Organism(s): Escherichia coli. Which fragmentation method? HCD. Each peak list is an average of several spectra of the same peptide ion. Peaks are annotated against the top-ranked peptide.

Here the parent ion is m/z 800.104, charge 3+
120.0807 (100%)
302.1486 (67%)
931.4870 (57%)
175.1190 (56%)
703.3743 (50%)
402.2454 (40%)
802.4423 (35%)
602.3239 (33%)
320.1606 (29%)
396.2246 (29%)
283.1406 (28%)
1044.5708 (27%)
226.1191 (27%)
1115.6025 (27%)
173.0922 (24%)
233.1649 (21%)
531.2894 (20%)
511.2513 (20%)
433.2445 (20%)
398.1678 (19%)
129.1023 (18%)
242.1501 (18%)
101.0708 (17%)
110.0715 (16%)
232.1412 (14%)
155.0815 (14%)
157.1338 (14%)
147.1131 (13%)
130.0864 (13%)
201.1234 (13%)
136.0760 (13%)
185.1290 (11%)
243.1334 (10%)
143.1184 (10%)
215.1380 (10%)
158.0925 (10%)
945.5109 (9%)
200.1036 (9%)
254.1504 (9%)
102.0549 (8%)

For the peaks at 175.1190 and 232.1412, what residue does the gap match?
With a residue mass of 57.0215, glycine (G) matches the gap of 57.0222.

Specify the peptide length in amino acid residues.
The peptide has 23 residues.

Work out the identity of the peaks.
y1+ at 175.1190; y2+ at 232.1412; y4+ at 402.2454; y5+ at 531.2894; y6+ at 602.3239; y7+ at 703.3743; y8+ at 802.4423; y9+ at 931.4870; y10+ at 1044.5708; y11+ at 1115.6025; b2+ at 173.0922; b3+ at 320.1606; y1-NH3+ at 158.0925; b2-H2O+ at 155.0815; b3-H2O+ at 302.1486; internal AI-CO at 157.1338; internal AI at 185.1290; internal QA at 200.1036; internal VT at 201.1234; internal IE-CO at 215.1380; internal PQ at 226.1191; internal IQ at 242.1501; internal IE at 243.1334; internal PQG at 283.1406; internal PQGI at 396.2246; Q immonium at 101.0708; E immonium at 102.0549; F immonium at 120.0807

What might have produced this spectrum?
ATFVVD[+14.0157]PQGIIQAIEVTAEGIGR (confident)

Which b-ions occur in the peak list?
b2 and b3.

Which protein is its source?
Alkyl hydroperoxide reductase C (ahpC, P0AE08), residues 121 to 143.